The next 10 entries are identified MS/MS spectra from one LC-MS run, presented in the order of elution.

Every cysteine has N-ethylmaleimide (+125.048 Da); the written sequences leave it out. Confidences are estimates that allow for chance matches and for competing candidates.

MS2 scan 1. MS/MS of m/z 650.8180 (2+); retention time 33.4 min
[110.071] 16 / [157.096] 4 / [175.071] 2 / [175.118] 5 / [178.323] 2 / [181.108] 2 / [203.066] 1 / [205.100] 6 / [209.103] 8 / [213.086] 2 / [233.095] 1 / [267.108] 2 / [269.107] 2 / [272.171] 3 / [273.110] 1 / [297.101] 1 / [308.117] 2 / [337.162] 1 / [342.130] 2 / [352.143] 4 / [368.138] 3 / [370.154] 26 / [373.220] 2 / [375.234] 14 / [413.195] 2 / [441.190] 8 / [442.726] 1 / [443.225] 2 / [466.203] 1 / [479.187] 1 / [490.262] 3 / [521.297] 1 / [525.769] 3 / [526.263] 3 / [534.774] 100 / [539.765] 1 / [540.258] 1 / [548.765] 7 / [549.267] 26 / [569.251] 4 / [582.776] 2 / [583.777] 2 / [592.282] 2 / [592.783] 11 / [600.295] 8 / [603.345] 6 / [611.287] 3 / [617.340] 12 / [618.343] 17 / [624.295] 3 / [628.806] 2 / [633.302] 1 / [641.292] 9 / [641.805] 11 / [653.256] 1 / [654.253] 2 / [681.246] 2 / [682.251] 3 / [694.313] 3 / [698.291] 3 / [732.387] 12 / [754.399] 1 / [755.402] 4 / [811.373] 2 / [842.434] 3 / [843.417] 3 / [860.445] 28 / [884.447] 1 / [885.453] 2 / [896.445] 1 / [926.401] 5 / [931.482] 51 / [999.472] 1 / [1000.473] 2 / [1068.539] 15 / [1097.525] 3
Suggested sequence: TMHAQELDSIR - 0.99
Ion assignments: 110.071 imm(H), 175.071 internal DS-CO, 175.118 y1, 181.108 internal HA-CO, 203.066 internal DS, 205.100 a2, 209.103 internal HA, 233.095 b2, 269.107 internal MH, 337.162 internal HAQ, 352.143 b3-H2O, 370.154 b3, 375.234 y3, 413.195 a4, 441.190 b4, 466.203 internal HAQE, 490.262 y4, 525.769 y9-H2O++, 526.263 y9-NH3++, 534.774 y9++, 569.251 b5, 600.295 y10++, 603.345 y5, 698.291 b6, 732.387 y6, 811.373 b7, 842.434 y7-H2O, 843.417 y7-NH3, 860.445 y7, 926.401 b8, 931.482 y8, 1068.539 y9

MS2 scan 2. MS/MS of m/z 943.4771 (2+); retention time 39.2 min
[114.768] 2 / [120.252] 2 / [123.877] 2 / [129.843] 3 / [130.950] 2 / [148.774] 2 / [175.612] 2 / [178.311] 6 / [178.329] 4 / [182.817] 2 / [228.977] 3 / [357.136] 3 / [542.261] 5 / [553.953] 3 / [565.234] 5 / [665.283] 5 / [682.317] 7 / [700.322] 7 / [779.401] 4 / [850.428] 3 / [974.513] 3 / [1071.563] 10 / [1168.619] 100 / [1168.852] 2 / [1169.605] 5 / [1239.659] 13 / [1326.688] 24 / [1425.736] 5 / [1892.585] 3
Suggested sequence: TNGTSVSAPPPAESSIATAK - 0.90
Ion assignments: 357.136 b4-NH3, 542.261 b6-H2O, 700.322 b8-H2O, 974.513 y10, 1071.563 y11, 1168.619 y12, 1239.659 y13, 1326.688 y14

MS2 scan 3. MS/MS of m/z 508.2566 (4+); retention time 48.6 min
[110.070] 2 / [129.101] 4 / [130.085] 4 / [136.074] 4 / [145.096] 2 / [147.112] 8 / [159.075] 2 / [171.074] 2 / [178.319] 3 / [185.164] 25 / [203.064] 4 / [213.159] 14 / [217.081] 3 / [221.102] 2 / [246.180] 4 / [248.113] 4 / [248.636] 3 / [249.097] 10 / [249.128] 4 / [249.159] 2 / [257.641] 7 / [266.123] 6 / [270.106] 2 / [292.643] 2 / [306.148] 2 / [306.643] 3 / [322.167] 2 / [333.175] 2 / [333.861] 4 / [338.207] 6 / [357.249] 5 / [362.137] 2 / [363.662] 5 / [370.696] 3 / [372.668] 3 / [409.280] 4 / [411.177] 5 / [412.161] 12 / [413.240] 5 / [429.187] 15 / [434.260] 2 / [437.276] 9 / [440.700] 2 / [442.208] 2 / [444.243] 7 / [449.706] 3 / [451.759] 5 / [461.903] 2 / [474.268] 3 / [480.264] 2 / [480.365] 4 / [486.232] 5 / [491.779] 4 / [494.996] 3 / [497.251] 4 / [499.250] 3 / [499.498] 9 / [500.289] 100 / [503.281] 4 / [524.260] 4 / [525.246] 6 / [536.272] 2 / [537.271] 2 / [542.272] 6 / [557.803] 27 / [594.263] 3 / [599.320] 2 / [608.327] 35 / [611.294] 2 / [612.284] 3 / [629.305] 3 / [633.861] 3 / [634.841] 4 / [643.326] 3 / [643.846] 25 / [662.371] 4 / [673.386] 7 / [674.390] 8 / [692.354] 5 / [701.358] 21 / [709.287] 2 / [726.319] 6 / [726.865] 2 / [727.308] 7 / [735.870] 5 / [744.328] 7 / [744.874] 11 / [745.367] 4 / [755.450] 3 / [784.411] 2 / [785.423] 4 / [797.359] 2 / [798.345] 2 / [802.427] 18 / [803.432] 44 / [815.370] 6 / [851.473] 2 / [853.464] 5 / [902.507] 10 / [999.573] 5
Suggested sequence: QHYLSDATDPFNRQPLK - 0.99
Ion assignments: 110.070 imm(H), 129.101 y1-H2O, 130.085 y1-NH3, 136.074 imm(Y), 147.112 y1, 203.064 internal SD, 217.081 internal TD, 248.113 b2-H2O, 249.097 b2-NH3, 266.123 b2, 306.148 b5-H2O++, 306.643 b5-NH3++, 333.861 y8+++, 357.249 y3, 363.662 b6-H2O++, 372.668 b6++, 411.177 b3-H2O, 412.161 b3-NH3, 429.187 b3, 449.706 b8-H2O++, 451.759 y7++, 491.779 y8-NH3++, 500.289 y8++, 524.260 b4-H2O, 525.246 b4-NH3, 542.272 b4, 557.803 y9++, 599.320 y10-H2O++, 608.327 y10++, 611.294 b5-H2O, 629.305 b5, 634.841 y11-H2O++, 643.326 internal PFNRQ, 643.846 y11++, 692.354 y12-H2O++, 701.358 y12++, 726.319 b6-H2O, 727.308 b6-NH3, 735.870 y13-H2O++, 744.328 b6, 744.874 y13++, 755.450 y6, 797.359 b7-H2O, 798.345 b7-NH3, 815.370 b7, 999.573 y8
Probably co-isolated: LVEGLGIGEK [z=2] - 213.159 b2, 333.175 y3, 503.281 y5, 673.386 y7, 802.427 y8

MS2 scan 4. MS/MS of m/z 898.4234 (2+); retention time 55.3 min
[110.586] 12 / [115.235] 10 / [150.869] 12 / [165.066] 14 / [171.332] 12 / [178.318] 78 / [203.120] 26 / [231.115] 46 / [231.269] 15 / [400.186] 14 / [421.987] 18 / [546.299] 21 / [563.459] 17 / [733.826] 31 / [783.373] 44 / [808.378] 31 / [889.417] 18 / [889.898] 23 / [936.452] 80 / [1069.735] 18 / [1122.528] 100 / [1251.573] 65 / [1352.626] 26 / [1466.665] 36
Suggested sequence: MVVNTEWGAFDNERK - 0.99
Ion assignments: 203.120 a2, 231.115 b2, 546.299 y4, 733.826 y12++, 783.373 y13++, 889.417 p-H2O++, 936.452 y8, 1122.528 y9, 1251.573 y10, 1352.626 y11, 1466.665 y12

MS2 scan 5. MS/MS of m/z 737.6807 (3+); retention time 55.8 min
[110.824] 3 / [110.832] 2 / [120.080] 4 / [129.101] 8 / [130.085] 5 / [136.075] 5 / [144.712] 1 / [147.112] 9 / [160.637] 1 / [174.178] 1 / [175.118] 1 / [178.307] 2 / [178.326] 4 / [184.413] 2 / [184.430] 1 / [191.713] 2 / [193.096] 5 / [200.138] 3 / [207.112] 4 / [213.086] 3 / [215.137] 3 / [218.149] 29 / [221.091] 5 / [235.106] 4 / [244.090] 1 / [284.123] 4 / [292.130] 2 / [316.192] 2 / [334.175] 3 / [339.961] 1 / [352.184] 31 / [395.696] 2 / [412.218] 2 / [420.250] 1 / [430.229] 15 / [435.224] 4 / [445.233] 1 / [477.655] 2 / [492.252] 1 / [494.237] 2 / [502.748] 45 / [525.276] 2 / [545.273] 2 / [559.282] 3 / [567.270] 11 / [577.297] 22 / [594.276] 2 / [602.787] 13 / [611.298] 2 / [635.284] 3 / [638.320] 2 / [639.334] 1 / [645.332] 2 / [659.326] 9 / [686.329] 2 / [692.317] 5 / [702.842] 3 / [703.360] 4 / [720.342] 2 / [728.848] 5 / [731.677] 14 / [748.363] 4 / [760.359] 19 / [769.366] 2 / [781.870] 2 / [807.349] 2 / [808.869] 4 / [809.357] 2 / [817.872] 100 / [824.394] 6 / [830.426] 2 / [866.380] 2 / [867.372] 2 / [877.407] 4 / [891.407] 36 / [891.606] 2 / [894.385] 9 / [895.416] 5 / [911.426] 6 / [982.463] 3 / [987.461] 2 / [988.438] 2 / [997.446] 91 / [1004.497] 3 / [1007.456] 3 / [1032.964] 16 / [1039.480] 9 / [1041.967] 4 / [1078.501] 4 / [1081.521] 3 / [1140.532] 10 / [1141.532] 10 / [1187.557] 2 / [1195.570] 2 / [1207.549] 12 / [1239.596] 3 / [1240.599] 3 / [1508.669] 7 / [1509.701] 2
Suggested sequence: RRQFDSVDEAISDDFPDAK - 0.99
Ion assignments: 120.080 imm(F), 129.101 y1-H2O, 130.085 y1-NH3, 147.112 y1, 200.138 y2-H2O, 213.086 internal PD, 218.149 y2, 284.123 internal PDA, 352.184 b5++, 395.696 b6++, 412.218 y4-H2O, 430.229 y4, 445.233 b7++, 494.237 b8-NH3++, 502.748 b8++, 559.282 y5-H2O, 567.270 b9++, 577.297 y5, 594.276 b10-NH3++, 602.787 b10++, 659.326 b11++, 686.329 b5-NH3, 692.317 y6, 702.842 b12++, 703.360 b5, 731.677 p-H2O+++, 760.359 b13++, 807.349 y7, 808.869 b14-H2O++, 809.357 b14-NH3++, 817.872 b14++, 891.407 b15++, 894.385 y8, 987.461 b8-NH3, 988.438 b17-H2O++, 997.446 b17++, 1004.497 b8, 1007.456 y9, 1032.964 b18++, 1078.501 y10, 1207.549 y11, 1508.669 y14
Probably co-isolated: GYITGSAWAEYQK [z=2] - 221.091 b2, 334.175 b3, 435.224 b4, 824.394 y6, 982.463 y8, 1039.480 y9, 1140.532 y10

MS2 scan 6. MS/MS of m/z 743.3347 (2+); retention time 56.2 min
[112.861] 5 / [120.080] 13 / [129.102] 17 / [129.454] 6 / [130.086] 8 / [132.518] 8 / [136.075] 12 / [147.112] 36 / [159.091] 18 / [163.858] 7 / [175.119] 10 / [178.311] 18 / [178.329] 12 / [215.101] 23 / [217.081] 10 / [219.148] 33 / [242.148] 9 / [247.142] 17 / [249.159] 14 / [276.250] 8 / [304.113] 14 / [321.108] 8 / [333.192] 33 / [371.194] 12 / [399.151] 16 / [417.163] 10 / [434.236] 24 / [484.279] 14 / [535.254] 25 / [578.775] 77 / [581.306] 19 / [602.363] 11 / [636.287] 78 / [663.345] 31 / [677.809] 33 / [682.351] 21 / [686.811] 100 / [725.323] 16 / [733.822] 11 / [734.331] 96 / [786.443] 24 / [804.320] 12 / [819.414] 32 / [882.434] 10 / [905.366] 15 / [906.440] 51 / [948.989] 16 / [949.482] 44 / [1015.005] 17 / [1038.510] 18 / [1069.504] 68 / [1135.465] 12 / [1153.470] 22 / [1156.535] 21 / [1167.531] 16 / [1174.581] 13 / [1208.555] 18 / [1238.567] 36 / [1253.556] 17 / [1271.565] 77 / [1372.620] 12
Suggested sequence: [Acetyl]-ATDSYSHTFTWK - 0.99
Ion assignments: 120.080 imm(F), 129.102 y1-H2O, 130.086 y1-NH3, 136.075 imm(Y), 147.112 y1, 159.091 imm(W), 215.101 b2, 217.081 internal TD, 304.113 internal TDS, 333.192 y2, 399.151 b4-H2O, 417.163 b4, 434.236 y3, 535.254 y8++, 578.775 y9++, 581.306 y4, 636.287 y10++, 677.809 y11-H2O++, 682.351 y5, 686.811 y11++, 734.331 p-H2O++, 804.320 b7, 819.414 y6, 905.366 b8, 906.440 y7, 1069.504 y8, 1135.465 b10-H2O, 1153.470 b10, 1156.535 y9, 1253.556 y10-H2O, 1271.565 y10, 1372.620 y11

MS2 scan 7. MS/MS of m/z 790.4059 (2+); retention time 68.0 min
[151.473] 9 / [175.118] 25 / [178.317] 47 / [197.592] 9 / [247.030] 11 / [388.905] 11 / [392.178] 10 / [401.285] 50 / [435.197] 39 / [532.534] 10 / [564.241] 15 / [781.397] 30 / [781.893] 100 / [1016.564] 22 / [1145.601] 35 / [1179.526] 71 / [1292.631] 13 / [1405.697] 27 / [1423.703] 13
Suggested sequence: RYDEASSLAADLLR - 0.90
Ion assignments: 175.118 y1, 401.285 y3, 435.197 b3, 564.241 b4, 781.397 p-H2O++, 781.893 p-NH3++, 1016.564 y10, 1145.601 y11, 1179.526 b11, 1292.631 b12, 1405.697 b13, 1423.703 y13

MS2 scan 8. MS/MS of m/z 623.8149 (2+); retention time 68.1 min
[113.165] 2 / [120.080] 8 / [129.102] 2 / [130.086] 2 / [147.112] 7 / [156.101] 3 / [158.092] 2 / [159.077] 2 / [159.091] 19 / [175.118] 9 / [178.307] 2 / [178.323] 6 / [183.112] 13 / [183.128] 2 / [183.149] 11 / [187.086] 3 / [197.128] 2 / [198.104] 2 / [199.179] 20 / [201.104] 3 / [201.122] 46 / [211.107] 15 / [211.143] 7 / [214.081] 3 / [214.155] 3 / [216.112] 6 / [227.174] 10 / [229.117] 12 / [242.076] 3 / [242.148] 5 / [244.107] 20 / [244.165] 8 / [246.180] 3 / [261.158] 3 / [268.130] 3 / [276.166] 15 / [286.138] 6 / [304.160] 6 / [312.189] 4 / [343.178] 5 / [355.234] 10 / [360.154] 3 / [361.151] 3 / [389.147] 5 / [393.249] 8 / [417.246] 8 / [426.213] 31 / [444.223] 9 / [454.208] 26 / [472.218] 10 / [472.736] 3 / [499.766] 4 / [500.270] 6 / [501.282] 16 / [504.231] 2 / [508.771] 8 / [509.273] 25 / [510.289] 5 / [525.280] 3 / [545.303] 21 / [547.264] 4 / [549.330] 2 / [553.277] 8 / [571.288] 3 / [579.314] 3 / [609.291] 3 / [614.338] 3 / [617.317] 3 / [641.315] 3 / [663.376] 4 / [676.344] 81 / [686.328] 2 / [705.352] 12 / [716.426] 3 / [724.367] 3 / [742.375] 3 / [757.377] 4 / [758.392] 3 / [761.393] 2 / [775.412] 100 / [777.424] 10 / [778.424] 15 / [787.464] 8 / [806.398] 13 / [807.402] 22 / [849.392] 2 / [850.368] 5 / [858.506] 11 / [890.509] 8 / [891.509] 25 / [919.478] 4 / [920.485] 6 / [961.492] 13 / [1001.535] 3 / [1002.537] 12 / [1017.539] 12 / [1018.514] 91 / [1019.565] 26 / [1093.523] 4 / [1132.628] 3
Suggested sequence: EVGWVMQLER - 0.99
Ion assignments: 158.092 y1-NH3, 159.091 imm(W), 175.118 y1, 201.122 a2, 211.107 b2-H2O, 214.155 internal QL-CO, 216.112 internal GW-CO, 229.117 b2, 242.148 internal QL, 244.107 internal GW, 268.130 b3-H2O, 286.138 b3, 304.160 y2, 343.178 internal VGW, 417.246 y3, 444.223 a4, 454.208 b4-H2O, 472.218 b4, 472.736 y7-NH3++, 545.303 y4, 553.277 b5-H2O, 571.288 b5, 676.344 y5, 758.392 y6-NH3, 775.412 y6, 961.492 y7, 1018.514 y8
Probably co-isolated: LLQINNGVFVK [z=2] - 147.112 y1, 227.174 b2, 246.180 y2, 355.234 b3, 393.249 y3, 663.376 y6, 777.424 y7, 890.509 y8

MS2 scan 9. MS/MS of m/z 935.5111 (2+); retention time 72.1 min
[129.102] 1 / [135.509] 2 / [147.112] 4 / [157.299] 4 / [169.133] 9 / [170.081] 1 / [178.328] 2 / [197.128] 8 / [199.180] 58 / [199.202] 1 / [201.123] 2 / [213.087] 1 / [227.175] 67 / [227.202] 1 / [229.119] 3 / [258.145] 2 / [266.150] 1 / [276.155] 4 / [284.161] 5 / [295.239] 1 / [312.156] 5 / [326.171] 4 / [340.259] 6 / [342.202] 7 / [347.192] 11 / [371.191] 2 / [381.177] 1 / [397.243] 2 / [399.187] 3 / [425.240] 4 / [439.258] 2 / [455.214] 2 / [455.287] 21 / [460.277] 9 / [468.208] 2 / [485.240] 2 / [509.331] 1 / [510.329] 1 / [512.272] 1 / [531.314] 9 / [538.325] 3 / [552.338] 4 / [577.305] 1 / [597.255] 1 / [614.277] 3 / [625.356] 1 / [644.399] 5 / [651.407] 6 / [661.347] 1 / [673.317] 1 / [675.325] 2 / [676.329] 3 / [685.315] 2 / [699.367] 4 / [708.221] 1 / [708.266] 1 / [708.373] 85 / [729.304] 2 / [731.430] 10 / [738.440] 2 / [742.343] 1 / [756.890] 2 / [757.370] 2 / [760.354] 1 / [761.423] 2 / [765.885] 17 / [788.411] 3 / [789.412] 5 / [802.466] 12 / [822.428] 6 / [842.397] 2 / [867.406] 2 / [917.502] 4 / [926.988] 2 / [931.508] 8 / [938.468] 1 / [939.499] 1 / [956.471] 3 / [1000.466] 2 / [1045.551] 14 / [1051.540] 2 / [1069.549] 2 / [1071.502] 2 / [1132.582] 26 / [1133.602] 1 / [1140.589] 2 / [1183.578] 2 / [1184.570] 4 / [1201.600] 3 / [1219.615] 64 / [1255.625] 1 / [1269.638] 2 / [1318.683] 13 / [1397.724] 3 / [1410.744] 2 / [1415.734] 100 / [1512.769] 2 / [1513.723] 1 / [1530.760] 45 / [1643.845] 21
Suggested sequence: IIIDPVSSNEASLALAEK - 0.99
Ion assignments: 129.102 y1-H2O, 147.112 y1, 169.133 internal PV-CO, 197.128 internal PV, 199.180 a2, 201.123 internal SL, 213.087 internal DP, 227.175 b2, 229.119 internal ID, 258.145 y2-H2O, 266.150 internal PVS-H2O, 276.155 y2, 284.161 internal PVS, 312.156 internal DPV, 326.171 internal IDP, 340.259 b3, 342.202 internal IID, 347.192 y3, 371.191 internal PVSS, 399.187 internal DPVS, 425.240 internal IDPV, 439.258 internal IIDP, 455.287 b4, 460.277 y4, 531.314 y5, 552.338 b5, 614.277 internal PVSSNE, 644.399 y6, 651.407 b6, 699.367 y14-H2O++, 708.373 y14++, 731.430 y7, 738.440 b7, 757.370 y15-NH3++, 765.885 y15++, 802.466 y8, 822.428 y16++, 931.508 y9, 1045.551 y10, 1132.582 y11, 1201.600 y12-H2O, 1219.615 y12, 1318.683 y13, 1397.724 y14-H2O, 1410.744 b14, 1415.734 y14, 1513.723 y15-NH3, 1530.760 y15, 1643.845 y16

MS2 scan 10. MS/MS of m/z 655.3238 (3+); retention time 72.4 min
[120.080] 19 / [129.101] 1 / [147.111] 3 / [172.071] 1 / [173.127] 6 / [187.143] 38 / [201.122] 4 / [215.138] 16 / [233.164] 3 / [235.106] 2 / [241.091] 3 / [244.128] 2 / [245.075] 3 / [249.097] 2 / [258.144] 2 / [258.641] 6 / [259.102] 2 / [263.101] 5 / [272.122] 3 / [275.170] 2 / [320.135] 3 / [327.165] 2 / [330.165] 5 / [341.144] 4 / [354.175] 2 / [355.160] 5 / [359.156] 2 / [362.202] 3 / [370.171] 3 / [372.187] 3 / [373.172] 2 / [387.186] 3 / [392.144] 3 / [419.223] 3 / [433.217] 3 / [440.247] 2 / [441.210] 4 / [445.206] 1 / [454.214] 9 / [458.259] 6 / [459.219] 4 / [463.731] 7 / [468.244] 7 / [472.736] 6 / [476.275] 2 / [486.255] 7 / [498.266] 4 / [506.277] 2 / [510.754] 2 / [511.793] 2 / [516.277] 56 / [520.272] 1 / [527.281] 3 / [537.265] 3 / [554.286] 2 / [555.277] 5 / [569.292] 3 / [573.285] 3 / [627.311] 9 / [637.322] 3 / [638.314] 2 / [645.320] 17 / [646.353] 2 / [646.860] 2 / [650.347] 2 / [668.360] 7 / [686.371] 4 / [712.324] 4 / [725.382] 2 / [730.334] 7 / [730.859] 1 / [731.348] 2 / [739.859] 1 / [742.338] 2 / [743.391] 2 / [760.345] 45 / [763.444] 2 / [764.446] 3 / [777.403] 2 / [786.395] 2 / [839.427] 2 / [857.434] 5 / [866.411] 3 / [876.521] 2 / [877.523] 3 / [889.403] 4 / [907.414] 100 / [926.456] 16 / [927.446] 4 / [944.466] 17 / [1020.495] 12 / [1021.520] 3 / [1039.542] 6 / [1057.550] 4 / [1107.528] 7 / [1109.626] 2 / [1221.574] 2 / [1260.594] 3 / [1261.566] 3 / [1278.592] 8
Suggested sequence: TLDGVSIGNSLFDEPGSQK - 0.99
Ion assignments: 120.080 imm(F), 129.101 y1-H2O, 147.111 y1, 172.071 internal GN, 173.127 internal SI-CO, 187.143 a2, 201.122 internal SI, 215.138 b2, 235.106 internal FD-CO, 241.091 internal GNS-H2O, 244.128 internal GVS, 245.075 internal DE, 258.144 y2-NH3, 258.641 y5++, 259.102 internal GNS, 263.101 internal FD, 272.122 internal DGV, 275.170 y2, 330.165 b3, 359.156 internal DGVS, 362.202 y3, 370.171 internal PGSQ, 372.187 internal SIGN, 387.186 b4, 392.144 internal FDE, 419.223 y4, 445.206 y8-H2O++, 454.214 y8++, 458.259 a5, 468.244 b5-H2O, 486.255 b5, 498.266 y5-H2O, 510.754 y9++, 516.277 y5, 555.277 b6-H2O, 573.285 b6, 627.311 y6-H2O, 645.320 y6, 668.360 b7-H2O, 686.371 b7, 725.382 b8-H2O, 730.859 y14-H2O++, 731.348 y14-NH3++, 739.859 y14++, 742.338 y7-H2O, 743.391 b8, 760.345 y7, 839.427 b9-H2O, 857.434 b9, 866.411 y17-H2O++, 889.403 y8-H2O, 907.414 y8, 926.456 b10-H2O, 927.446 b10-NH3, 944.466 b10, 1020.495 y9, 1039.542 b11-H2O, 1057.550 b11, 1107.528 y10, 1221.574 y11, 1260.594 y12-H2O, 1261.566 y12-NH3, 1278.592 y12

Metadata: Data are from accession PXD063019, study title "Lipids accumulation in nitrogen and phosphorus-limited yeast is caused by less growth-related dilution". The study's record names Yarrowia lipolytica and Rhodotorula toruloides. Cryomilled cells lysed in SDS, reduced, NEM-alkylated, methanol-chloroform precipitated, UPS2 spiked, LysC/trypsin digested, medium-pH reverse-phase fractionated into 24 fractions; label-free DDA on nLC-1200 with Orbitrap Fusion Lumos, 90-min gradient. Conditions of this sample: strain: IFO0880; material: cells; method: label-free data-dependent acquisition, Orbitrap Fusion Lumos. The proteins had been digested by trypsin. Fragmentation = HCD.